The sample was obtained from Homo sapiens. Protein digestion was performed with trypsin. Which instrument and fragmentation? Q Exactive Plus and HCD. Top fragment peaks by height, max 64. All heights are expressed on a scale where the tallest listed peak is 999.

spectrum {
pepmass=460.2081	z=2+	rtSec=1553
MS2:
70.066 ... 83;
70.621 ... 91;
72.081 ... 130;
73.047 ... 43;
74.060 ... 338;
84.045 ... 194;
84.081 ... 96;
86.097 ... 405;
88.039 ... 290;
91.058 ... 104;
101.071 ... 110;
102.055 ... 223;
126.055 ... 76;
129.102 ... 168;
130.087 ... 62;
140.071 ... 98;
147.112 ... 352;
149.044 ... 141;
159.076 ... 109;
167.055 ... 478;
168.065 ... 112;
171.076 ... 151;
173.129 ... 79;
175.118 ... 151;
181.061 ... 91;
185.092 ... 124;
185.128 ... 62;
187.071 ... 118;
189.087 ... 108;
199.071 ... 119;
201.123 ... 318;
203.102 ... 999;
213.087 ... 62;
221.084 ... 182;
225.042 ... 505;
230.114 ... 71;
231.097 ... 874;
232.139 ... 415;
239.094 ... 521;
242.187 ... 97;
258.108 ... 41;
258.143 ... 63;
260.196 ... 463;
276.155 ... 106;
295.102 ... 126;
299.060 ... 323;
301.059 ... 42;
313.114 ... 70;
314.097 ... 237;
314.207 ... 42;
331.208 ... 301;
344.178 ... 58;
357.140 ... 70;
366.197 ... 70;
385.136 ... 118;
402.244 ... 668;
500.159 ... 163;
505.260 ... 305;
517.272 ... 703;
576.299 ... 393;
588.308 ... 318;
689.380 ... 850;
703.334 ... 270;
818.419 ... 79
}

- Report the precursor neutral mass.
  Applying (m/z − 1.00728) × 2 yields 918.402 Da.

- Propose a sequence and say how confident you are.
  ESDADAVGR (99%)

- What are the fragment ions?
  m/z 72.081: immonium V
m/z 84.045: immonium E-H2O
m/z 88.039: immonium D
m/z 102.055: a1
m/z 175.118: y1
m/z 189.087: a2
m/z 199.071: b2-H2O
m/z 232.139: y2
m/z 258.108: ADA internal
m/z 314.097: b3-H2O
m/z 331.208: y3
m/z 385.136: b4-H2O
m/z 402.244: y4
m/z 500.159: b5-H2O
m/z 517.272: y5
m/z 588.308: y6
m/z 703.334: y7